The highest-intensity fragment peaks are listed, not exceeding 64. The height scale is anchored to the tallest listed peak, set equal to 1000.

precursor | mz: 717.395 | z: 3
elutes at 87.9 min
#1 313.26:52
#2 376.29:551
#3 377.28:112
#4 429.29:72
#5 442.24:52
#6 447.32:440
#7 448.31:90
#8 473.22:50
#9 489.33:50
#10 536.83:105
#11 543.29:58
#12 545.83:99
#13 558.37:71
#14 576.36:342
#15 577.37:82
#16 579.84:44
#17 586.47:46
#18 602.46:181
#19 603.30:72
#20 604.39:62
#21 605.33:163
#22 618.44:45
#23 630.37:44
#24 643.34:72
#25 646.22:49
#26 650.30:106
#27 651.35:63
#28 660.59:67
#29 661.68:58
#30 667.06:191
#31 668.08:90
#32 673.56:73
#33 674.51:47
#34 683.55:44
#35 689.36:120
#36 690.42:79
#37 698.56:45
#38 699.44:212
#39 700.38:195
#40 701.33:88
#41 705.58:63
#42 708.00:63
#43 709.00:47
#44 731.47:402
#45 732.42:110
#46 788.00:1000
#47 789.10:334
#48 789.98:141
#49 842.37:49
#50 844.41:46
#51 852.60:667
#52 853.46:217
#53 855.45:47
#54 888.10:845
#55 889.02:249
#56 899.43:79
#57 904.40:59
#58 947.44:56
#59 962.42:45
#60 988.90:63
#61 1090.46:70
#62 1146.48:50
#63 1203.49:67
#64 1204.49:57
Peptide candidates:
#1 [TMT6plex]-MTSTPETLLEEIEAK[TMT6plex] (confidence 90%)
Formula: C88[13C]8H162N18[15N]2O32S
Matched intensity: 60%
Backbone bonds with an ion: 9 of 14
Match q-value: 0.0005
Order taken from the database: M1-T4, P5-T7
Fragment matches: 376.29 (y1), 447.32 (y2), 576.36 (y3), 689.36 (y4), 947.44 (y6), 650.30 (b4), 489.33 (b7^2), 545.83 (b8^2), 602.46 (b9^2), 667.06 (b10^2), 731.47 (b11^2), 788.00 (b12^2), 852.60 (b13^2), 888.10 (b14^2), 429.29 (y2-H2O), 558.37 (y3-H2O), 536.83 (b8-H2O^2), 377.28 (y1 M+1), 448.31 (y2 M+1), 577.37 (y3 M+1)

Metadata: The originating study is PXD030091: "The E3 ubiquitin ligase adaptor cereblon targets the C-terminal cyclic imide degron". The study's record names Homo sapiens and Bos taurus. Conditions of this sample: strain: HEK293T; material: cells. Enzyme: trypsin. The measurements used Orbitrap Fusion Lumos as the mass spectrometer and CID for fragmentation. Fragments were measured at unit resolution, so match them within 0.5 m/z.